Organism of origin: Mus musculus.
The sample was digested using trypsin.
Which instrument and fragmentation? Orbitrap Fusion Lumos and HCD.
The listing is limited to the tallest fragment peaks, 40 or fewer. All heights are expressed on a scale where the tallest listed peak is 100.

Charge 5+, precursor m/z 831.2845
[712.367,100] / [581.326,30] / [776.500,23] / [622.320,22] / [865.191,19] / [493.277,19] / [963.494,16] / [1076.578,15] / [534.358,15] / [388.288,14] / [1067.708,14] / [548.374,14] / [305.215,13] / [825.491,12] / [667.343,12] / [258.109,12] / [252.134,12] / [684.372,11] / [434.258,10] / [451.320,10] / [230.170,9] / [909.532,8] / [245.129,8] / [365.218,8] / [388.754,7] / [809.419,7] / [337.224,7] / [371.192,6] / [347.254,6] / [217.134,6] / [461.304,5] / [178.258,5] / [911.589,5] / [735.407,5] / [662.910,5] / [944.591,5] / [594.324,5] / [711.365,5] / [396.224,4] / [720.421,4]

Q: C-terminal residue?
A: Lysine (K).

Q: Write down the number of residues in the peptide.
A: Its length is 26 residues.

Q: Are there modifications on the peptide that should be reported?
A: Yes (a TMTpro tag on the N-terminus, a TMTpro tag on K15, a TMTpro tag on K25 and a TMTpro tag on K26).

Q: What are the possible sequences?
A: [TMTpro]-EFMPPGLQELIPFVK[TMTpro]PAPIDQEPSK[TMTpro]K[TMTpro] (firm)

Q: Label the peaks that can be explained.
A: b3 (712.367), b2 (581.326), internal-PFVK[TMTpro] (776.500), internal-PPGLQE (622.320), y15^3 (865.191), internal-PPGLQ (493.277), b6 (963.494), b7 (1076.578), y4^2 (534.358), y4 (1067.708), whole tag (305.215), y9^2 (825.491), internal-QE (258.109), internal-PPG (252.134), a3 (684.372), b1 (434.258), y1 (451.320), y11^2 (909.532), internal-PF (245.129), internal-PPGL (365.218), b4 (809.419), internal-LQE (371.192), internal-PF-28 (217.134), y6^2 (662.910), internal-PFVK[TMTpro]PA (944.591), internal-PGLQ (396.224), y7^2 (720.421)

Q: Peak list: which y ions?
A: y1, y4, y6, y7, y9, y11 and y15.

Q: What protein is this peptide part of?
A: Serine--tRNA ligase, cytoplasmic (Sars1, P26638), residues 458 to 483.